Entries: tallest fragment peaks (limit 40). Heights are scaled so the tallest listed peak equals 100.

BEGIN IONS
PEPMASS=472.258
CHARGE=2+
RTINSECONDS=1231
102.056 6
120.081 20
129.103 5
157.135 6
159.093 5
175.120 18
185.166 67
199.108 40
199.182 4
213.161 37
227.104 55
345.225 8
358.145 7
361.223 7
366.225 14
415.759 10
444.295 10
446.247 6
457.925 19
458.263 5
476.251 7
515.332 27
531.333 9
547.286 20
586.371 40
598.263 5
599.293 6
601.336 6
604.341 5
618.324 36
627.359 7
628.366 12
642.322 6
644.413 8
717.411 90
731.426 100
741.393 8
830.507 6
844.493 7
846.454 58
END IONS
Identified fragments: immonium E = 102.056 | y1 = 175.120 | a2 = 199.108 | b2 = 227.104 | y3 = 345.225 | b3 = 358.145 | y4 = 444.295 | y5 = 515.332 | y6 = 586.371 | b6 = 599.293 | y7 = 717.411 | y8 = 846.454
First choice: PEMAAVVAR
Confidence in the match: firm
Modified residues: none | Elemental formula: C40H70N12O12S | Bonds covered: 7 of 8 | Neutral mass: 942.501 Da

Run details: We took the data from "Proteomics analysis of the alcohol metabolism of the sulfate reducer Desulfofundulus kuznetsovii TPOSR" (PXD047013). The sample was prepared from Desulfofundulus sp. TPOSR. Experimental condition: strain: TPOSR (DSM 110707); genome: GCF_011393055.1; material: cells; treatment: lactate (20 mM) as electron donor; time: mid-exponential phase. The protease used was trypsin. Fragmentation by HCD; spectra measured on Orbitrap Exploris 480.